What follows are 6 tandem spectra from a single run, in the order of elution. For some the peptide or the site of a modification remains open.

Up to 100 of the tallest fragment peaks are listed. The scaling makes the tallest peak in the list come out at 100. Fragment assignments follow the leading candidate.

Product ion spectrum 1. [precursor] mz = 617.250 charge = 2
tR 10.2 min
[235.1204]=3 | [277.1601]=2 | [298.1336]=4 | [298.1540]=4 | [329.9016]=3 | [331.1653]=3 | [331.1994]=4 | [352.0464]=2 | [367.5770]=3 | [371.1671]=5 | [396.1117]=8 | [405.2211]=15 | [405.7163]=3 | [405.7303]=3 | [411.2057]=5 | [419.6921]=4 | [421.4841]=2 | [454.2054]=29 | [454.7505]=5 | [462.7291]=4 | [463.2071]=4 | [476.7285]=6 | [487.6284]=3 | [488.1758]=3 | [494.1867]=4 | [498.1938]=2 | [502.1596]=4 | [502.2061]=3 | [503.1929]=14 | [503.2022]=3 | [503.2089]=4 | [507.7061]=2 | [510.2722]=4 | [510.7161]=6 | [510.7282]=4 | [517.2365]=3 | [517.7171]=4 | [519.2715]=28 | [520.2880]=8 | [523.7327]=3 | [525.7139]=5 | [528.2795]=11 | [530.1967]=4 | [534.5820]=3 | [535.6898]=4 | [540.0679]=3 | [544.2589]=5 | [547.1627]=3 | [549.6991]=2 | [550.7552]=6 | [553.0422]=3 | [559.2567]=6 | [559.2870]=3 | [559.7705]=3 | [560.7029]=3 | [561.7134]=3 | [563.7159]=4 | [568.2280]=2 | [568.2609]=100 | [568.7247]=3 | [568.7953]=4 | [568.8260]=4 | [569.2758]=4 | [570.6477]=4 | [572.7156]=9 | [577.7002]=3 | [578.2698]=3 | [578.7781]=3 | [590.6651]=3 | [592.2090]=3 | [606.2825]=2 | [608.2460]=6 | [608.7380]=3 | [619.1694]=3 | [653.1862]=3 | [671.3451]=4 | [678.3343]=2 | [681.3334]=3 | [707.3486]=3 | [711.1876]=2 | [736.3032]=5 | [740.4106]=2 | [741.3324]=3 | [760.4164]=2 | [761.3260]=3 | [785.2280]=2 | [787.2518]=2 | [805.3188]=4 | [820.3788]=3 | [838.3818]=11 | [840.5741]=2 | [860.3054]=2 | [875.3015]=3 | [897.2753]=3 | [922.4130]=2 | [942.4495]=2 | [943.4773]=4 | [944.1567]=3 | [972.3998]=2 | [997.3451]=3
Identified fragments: 568.2609: parent-H3PO4²⁺; 454.2054: y8-H3PO4²⁺; 503.1929: y8²⁺; 838.3818: y7; 396.1117: b3; 608.2460: parent-H2O²⁺; 736.3032: b6; 371.1671: y6²⁺; 805.3188: b7-H3PO4; 331.1994: y3; 419.6921: y7²⁺; 494.1867: y8-H2O²⁺; 535.6898: b9-NH3²⁺; 560.7029: y9²⁺; 608.7380: parent-NH3²⁺; 741.3324: y6; 820.3788: y7-H2O; 498.1938: y4; 740.4106: y7-H3PO4
Putative peptide: LDS(+79.97)PSRS(+79.97)PSK [95%]
Mods: phosphorylation on S3 and phosphorylation on S7
Matched intensity: 40%
Backbone bonds with an ion: 6 of 9
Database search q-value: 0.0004

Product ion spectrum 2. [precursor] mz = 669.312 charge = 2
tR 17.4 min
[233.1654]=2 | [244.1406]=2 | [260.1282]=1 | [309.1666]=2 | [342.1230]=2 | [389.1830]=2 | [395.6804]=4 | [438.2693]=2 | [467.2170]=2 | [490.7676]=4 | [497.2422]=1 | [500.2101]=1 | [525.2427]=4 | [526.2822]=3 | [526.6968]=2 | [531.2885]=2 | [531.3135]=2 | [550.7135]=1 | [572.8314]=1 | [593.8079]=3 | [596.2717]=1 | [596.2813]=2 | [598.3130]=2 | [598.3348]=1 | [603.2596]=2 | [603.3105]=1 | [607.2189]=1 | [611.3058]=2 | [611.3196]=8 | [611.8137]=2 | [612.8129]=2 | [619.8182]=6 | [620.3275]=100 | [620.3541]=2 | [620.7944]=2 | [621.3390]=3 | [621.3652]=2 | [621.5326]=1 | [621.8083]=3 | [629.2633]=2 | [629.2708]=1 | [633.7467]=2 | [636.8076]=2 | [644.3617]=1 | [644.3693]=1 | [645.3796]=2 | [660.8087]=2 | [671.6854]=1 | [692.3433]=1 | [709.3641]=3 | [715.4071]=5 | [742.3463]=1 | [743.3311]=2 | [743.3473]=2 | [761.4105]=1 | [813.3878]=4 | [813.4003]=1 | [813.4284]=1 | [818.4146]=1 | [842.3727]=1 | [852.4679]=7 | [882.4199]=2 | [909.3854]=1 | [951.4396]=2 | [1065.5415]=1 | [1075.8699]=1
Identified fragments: 620.3275: parent-H3PO4²⁺; 852.4679: y8-H3PO4; 715.4071: y7-H3PO4; 490.7676: y9-H3PO4²⁺; 813.3878: y7; 525.2427: b5; 526.2822: y10-H3PO4²⁺; 709.3641: b7; 660.8087: parent-NH3²⁺; 629.2633: y5; 342.1230: y2; 244.1406: y2-H3PO4; 531.2885: y5-H3PO4; 596.2813: b6; 467.2170: y8-NH3²⁺; 644.3693: y6-H3PO4; 692.3433: b7-NH3; 260.1282: b3; 742.3463: y6; 1065.5415: b11-H3PO4
Putative peptide: TSAQHALTSVS(+79.97)R [85%]; or TSAQHALTS(+79.97)VSR [10%]
Mods: phosphorylation on S11
Matched intensity: 62%
Backbone bonds with an ion: 5 of 11
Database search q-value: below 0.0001

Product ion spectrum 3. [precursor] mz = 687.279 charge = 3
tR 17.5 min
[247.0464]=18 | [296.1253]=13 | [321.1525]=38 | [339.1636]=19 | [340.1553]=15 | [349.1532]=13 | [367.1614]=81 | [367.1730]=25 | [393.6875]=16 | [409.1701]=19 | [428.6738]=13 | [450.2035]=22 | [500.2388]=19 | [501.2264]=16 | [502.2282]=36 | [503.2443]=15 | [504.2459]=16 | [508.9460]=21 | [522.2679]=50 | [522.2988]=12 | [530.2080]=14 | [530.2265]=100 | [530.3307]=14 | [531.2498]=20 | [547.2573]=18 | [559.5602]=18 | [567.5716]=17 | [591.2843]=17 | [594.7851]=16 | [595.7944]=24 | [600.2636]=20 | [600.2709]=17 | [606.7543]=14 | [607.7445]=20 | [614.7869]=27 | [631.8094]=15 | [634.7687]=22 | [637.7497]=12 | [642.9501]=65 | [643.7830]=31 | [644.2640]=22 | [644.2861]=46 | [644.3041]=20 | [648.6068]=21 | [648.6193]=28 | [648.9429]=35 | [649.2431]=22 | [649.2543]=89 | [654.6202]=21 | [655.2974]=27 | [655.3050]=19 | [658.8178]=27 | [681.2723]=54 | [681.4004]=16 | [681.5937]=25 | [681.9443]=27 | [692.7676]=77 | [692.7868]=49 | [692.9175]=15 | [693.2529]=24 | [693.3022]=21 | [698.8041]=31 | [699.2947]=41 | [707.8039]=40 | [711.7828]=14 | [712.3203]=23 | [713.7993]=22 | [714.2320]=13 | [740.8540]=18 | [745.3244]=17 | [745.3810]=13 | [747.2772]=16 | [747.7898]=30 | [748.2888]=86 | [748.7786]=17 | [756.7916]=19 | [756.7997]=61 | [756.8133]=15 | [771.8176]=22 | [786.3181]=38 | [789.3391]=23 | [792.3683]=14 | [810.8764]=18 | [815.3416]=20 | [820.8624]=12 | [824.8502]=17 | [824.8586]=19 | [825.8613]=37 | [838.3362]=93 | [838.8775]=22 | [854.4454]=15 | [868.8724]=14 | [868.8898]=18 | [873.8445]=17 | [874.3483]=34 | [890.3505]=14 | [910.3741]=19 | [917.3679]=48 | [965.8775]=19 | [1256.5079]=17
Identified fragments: 530.2265: b5-H2O; 838.3362: y13²⁺; 649.2543: y10²⁺; 748.2888: y12-NH3²⁺; 367.1614: b4-H2O; 692.7676: y11²⁺; 756.7997: y12²⁺; 681.2723: parent-H2O³⁺; 522.2679: y4; 917.3679: y15²⁺; 644.2861: y11-H3PO4²⁺+i; 707.8039: y12-H3PO4²⁺; 786.3181: y6; 874.3483: y14²⁺+i; 643.7830: y11-H3PO4²⁺; 747.7898: y12-H2O²⁺; 681.5937: parent-NH3³⁺; 789.3391: y13-H3PO4²⁺; 644.2640: y16³⁺; 654.6202: parent-H3PO4³⁺; 600.2636: y10-H3PO4²⁺; 824.8586: y14-H3PO4²⁺; 965.8775: y16²⁺; 873.8445: y14²⁺; 745.3244: b7-H2O; 1256.5079: b11-H2O; 591.2843: y5-H3PO4; 296.1253: b3-H2O; 637.7497: b11²⁺
Putative peptide: EPSAYQSSTRS(+79.97)PS(+79.97)PYSR [85%]; or EPSAYQSST(+79.97)RSPS(+79.97)PYSR [5%]; or EPSAYQSS(+79.97)TRSPS(+79.97)PYSR [5%]
Mods: phosphorylation on S11 and phosphorylation on S13
Matched intensity: 45%
Backbone bonds with an ion: 9 of 16

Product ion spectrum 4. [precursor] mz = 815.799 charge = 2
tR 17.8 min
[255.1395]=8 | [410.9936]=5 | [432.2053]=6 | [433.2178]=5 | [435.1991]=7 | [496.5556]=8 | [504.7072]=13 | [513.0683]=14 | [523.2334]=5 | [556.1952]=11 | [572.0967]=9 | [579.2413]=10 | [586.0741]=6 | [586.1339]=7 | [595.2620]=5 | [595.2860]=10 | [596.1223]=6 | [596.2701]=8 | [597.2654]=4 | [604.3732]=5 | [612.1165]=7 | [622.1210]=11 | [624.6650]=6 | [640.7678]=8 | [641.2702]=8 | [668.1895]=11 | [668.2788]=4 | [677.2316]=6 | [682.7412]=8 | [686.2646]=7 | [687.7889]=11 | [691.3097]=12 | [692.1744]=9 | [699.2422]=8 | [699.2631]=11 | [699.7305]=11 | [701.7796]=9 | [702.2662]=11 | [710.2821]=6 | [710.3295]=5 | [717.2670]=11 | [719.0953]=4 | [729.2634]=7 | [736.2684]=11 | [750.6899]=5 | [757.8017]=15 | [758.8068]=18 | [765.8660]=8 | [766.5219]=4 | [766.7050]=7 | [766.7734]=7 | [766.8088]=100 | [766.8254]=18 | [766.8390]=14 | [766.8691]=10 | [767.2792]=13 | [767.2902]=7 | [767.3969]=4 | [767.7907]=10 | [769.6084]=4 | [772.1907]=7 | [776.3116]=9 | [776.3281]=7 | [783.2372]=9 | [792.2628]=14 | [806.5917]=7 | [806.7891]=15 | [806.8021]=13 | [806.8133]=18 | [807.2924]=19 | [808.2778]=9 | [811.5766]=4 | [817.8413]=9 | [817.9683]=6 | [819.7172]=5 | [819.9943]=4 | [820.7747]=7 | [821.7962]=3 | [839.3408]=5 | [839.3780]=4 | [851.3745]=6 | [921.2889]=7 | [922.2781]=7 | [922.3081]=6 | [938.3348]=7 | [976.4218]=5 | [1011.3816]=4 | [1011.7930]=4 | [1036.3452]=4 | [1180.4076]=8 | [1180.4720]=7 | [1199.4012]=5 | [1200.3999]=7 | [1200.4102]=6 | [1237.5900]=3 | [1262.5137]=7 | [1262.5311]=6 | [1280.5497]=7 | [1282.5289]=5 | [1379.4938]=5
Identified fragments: 766.8088: parent-H3PO4²⁺; 807.2924: parent-NH3²⁺; 806.7891: parent-H2O²⁺; 792.2628: b7; 579.2413: b6-H3PO4; 641.2702: y11-H3PO4²⁺+i; 640.7678: y11-H3PO4²⁺; 435.1991: b4-H3PO4; 938.3348: b9-H3PO4; 921.2889: b8; 1200.3999: b10+i; 1180.4720: y10-NH3; 1280.5497: y11-H3PO4; 432.2053: y3; 1200.4102: b10+i; 710.2821: y5; 677.2316: b6; 839.3408: y6; 1199.4012: b10; 595.2620: y4; 1011.3816: y8; 1036.3452: b9
Putative peptide: DHT(+79.97)VSGDEDYC(+57.02)PR [50%]; or DHTVS(+79.97)GDEDYC(+57.02)PR [50%]

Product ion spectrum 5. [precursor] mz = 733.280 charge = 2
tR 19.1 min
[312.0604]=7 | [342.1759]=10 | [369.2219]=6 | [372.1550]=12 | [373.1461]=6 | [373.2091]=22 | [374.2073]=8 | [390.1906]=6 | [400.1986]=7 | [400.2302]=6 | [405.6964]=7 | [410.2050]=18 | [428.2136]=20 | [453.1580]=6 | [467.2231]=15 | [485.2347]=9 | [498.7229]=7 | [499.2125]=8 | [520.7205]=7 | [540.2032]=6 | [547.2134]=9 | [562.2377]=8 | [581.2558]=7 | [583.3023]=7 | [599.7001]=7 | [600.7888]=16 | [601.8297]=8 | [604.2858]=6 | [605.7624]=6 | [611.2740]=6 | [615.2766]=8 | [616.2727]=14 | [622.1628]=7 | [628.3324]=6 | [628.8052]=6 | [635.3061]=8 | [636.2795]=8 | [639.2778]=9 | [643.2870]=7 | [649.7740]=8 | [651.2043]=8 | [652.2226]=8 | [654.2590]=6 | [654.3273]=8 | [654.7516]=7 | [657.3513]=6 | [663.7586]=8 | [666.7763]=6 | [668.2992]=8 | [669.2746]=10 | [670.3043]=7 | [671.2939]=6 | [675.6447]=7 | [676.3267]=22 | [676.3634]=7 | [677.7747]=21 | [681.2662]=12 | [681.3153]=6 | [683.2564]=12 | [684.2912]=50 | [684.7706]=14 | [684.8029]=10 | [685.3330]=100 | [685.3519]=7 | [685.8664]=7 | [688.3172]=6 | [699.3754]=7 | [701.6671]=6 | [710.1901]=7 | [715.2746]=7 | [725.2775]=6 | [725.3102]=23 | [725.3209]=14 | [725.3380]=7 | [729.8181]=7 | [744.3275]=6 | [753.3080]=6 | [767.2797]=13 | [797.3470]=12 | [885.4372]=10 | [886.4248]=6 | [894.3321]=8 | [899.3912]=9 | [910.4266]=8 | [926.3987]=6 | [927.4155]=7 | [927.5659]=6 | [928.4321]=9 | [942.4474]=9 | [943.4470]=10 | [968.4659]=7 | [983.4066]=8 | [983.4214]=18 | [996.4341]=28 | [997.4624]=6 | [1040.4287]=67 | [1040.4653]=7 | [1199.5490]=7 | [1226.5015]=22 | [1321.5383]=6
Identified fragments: 684.2912: parent-H3PO4²⁺; 996.4341: y9; 616.2727: b7-H3PO4; 767.2797: b8-H2O; 681.2662: y6; 372.1550: b5-H3PO4; 899.3912: y8; 654.3273: y7-H3PO4; 583.3023: y6-H3PO4; 498.7229: y9²⁺; 744.3275: b9-H3PO4
Putative peptide: TGSGS(+79.97)PFAGNS(+79.97)PAR [65%]; or TGS(+79.97)GSPFAGNS(+79.97)PAR [10%]; or T(+79.97)GSGSPFAGNS(+79.97)PAR [10%]

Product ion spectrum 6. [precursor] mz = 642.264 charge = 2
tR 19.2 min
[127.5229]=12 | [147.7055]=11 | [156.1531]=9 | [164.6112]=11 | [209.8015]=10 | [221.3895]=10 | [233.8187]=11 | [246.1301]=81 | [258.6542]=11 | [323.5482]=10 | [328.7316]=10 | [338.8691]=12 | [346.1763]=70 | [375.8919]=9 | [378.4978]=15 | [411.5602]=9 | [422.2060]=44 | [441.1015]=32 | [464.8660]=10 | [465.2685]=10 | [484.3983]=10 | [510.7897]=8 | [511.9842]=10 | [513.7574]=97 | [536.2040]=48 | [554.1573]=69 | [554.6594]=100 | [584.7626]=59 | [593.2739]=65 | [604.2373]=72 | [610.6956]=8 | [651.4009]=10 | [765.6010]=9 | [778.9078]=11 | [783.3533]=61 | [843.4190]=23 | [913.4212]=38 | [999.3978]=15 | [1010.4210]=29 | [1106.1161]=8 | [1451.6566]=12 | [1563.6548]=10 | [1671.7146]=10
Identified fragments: 593.2739: parent-H3PO4²⁺; 441.1015: b4; 1010.4210: y7; 843.4190: y6
Putative peptide: ASDS(+79.97)HKC(+57.02)DKR [55%]

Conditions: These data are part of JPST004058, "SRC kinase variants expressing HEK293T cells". Organism of origin: Homo sapiens. For digestion, trypsin was used.